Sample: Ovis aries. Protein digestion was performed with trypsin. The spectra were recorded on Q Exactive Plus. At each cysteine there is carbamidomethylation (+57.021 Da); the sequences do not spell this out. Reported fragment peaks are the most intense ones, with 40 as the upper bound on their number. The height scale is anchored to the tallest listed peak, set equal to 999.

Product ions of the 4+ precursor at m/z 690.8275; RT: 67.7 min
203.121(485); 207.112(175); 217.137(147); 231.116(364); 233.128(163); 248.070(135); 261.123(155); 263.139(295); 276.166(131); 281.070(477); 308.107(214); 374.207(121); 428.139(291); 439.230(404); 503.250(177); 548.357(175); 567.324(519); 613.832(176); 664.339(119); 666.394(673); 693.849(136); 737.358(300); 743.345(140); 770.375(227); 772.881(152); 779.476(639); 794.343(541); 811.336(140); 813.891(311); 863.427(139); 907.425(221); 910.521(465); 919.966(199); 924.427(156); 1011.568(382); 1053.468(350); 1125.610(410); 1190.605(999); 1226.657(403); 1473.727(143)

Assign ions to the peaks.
{"276.166": "y2 +TR", "439.230": "y3 +Y", "567.324": "y4 +K", "666.394": "y5 +V", "779.476": "y6 +I", "910.521": "y7 +M", "1011.568": "y8 +T", "1125.610": "y9 +N", "1226.657": "y10 +T", "613.832": "y10 2+", "693.849": "y11 2+ +C", "1473.727": "y12 +S", "737.358": "y12 2+", "772.881": "y13 2+ +A", "308.107": "b2 +FC", "811.336": "b6", "924.427": "b7 +L", "1053.468": "b8 +E", "233.128": "int. PY-CO", "248.070": "int. SC", "261.123": "int. PY", "374.207": "int. PYL", "503.250": "int. PYLE"}

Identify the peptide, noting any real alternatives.
- FCDKPYLEYASCTNTMIVKYTR [0.99]

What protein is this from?
CUB domain-containing protein (JEQ12_011725, A0A836CSK9), residues 214 to 235.